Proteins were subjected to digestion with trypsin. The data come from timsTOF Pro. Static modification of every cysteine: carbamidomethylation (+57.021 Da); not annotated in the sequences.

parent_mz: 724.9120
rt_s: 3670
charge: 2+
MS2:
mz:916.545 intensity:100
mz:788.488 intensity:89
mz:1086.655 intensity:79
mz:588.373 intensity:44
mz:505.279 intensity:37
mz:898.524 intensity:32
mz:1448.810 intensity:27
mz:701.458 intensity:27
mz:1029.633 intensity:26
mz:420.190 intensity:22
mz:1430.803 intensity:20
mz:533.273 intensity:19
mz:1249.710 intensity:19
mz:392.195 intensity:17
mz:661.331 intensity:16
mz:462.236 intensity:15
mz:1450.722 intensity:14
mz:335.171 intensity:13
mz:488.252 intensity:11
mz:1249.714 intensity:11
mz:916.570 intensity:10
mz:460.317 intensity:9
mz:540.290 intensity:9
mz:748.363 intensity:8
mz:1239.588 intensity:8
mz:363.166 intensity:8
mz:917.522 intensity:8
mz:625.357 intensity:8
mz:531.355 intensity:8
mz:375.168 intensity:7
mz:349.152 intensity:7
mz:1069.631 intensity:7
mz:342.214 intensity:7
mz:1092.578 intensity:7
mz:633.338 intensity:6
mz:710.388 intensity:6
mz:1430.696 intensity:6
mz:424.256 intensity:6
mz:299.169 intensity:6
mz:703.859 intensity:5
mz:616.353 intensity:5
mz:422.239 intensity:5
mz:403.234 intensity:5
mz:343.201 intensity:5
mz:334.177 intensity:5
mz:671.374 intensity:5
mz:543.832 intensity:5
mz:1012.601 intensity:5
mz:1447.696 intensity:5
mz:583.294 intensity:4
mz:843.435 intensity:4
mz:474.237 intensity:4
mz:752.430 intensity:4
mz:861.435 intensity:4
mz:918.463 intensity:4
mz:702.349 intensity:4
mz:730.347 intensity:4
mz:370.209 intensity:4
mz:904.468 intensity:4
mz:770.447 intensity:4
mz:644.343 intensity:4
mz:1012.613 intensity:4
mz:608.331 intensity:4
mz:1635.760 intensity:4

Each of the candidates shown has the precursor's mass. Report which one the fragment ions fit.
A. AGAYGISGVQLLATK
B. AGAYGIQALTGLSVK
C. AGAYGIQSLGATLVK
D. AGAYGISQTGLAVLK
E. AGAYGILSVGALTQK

C, i.e. AGAYGIQSLGATLVK.

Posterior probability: 0.99
Fragment assignments: {"299.169": "GIQ internal", "334.177": "YGI internal", "335.171": "a4", "343.201": "LGAT internal", "349.152": "GAYG internal", "363.166": "b4", "392.195": "a5", "420.190": "b5", "460.317": "y4", "462.236": "YGIQ internal", "505.279": "a6", "531.355": "y5", "533.273": "b6", "543.832": "y11^2", "588.373": "y6", "616.353": "y12-H2O^2", "625.357": "y12^2", "633.338": "a7", "661.331": "b7", "701.458": "y7", "730.347": "b8-H2O", "748.363": "b8", "788.488": "y8", "843.435": "b9-H2O", "861.435": "b9", "898.524": "y9-H2O", "916.545": "y9", "918.463": "b10", "1012.601": "y10-NH3", "1029.633": "y10", "1069.631": "y11-NH3", "1086.655": "y11", "1249.714": "y12", "1448.810": "precursor"}